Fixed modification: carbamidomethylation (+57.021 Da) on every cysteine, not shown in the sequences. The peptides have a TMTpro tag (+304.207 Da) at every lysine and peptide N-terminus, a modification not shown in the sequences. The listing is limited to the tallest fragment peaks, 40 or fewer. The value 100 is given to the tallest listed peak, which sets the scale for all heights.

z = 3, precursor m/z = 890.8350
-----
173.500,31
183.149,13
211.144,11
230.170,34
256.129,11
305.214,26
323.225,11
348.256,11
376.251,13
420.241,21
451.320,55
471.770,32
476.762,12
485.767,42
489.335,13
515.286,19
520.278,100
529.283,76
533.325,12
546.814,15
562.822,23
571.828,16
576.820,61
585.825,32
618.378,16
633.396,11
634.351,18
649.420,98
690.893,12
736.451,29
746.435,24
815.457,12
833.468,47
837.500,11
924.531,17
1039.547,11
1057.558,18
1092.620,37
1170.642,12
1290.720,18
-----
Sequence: ALEQSHSLPLPTPASTSPTK (99%)
Mods: only the fixed ones; Monoisotopic mass: 2669.4885 Da; Backbone bonds with an ion: 16 of 19; Protein: Guanine nucleotide exchange factor DBS (Mcf2l, Q63406); Protein's organism: Rattus norvegicus; Measured neutral mass: 2669.483 Da
Peak annotations:
y1	451.320
y3	649.420
y4	736.451
y5	837.500
y6	924.531
y8	1092.620
y8++	546.814
y10	1290.720
b1	376.251
b2	489.335
b3	618.378
b4	746.435
b5	833.468
b6++	485.767
b7	1057.558
b7++	529.283
b8	1170.642
b8++	585.825
b9++	634.351
b10++	690.893
b5-H2O	815.457
b6-H2O++	476.762
b7-H2O	1039.547
b7-H2O++	520.278
b8-H2O++	576.820
a1	348.256
int LP-CO	183.149
int LP	211.144
int PAS	256.129
whole tag	305.214

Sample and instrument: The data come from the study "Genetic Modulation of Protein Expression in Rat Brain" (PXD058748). organism=Rattus norvegicus. Conditions of this sample: material: whole brain. Protease used: trypsin. MS instrument: Orbitrap Fusion | fragmentation: HCD.